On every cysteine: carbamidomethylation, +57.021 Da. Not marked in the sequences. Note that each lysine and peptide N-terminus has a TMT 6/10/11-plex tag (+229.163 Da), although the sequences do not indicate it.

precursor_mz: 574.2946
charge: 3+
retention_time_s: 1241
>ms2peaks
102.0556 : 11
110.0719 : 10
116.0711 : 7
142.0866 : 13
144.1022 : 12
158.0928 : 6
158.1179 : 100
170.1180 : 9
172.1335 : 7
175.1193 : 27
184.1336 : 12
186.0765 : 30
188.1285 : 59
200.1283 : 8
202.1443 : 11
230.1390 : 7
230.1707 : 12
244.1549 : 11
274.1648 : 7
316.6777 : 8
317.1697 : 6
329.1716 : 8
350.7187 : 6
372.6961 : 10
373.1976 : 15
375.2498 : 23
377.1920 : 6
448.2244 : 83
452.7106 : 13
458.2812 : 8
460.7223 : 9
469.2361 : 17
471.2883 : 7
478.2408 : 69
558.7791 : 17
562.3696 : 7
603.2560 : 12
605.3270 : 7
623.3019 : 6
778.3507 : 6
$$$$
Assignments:
y1 +R	175.1193
y5	605.3270
b8 2+	558.7791
b9 2+ +E	623.3019
y1-NH3	158.0928
y4-H2O	458.2812
immonium E	102.0556
cleaved tag	230.1707
Leading candidate: RNVESGEDELTSR (confidence 90%)
Elemental formula: C66[13C]4H118N21[15N]O28
Monoisotopic mass: 1719.8590 Da
Error: +1.7 ppm
Matched intensity: 13%
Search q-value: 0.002
Protein match: Serine/threonine-protein phosphatase PGAM5, mitochondrial (Pgam5, Q8BX10)
Organism: Mus musculus
Order not shown by the fragments: R1-D8, L10-S12

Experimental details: This sample is of Mus musculus origin. Digested with trypsin. The mass spectrometer used was Q Exactive, with HCD as the fragmentation method.